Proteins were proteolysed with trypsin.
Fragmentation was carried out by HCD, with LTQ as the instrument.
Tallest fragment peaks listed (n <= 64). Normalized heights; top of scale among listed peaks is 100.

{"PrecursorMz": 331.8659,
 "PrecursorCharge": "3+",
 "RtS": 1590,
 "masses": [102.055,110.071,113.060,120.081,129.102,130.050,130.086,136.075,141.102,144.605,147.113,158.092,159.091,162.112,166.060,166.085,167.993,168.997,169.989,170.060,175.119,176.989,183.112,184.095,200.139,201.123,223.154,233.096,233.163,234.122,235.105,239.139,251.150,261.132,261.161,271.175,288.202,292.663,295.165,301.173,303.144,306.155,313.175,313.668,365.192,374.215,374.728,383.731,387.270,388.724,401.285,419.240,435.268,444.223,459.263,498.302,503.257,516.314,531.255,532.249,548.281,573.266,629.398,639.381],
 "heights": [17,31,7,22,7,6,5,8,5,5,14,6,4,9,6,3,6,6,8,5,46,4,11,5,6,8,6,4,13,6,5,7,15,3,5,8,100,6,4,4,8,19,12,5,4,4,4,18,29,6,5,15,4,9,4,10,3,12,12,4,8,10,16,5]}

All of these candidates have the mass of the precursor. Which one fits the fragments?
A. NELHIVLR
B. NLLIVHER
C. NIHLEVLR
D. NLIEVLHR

C, which is NIHLEVLR. In terms of matched b and y ions, the counts are 4 for A, 2 for B, 8 for C and 2 for D.

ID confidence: 99%
Peak labels:
102.055,E immonium
110.071,H immonium
144.605,y2++
158.092,y1-NH3
175.119,y1
200.139,a2
223.154,internal IH-CO
251.150,internal IH
271.175,y2-NH3
288.202,y2
365.192,b3
374.728,y6-H2O++
383.731,y6++
387.270,y3
498.302,y4-H2O
516.314,y4
629.398,y5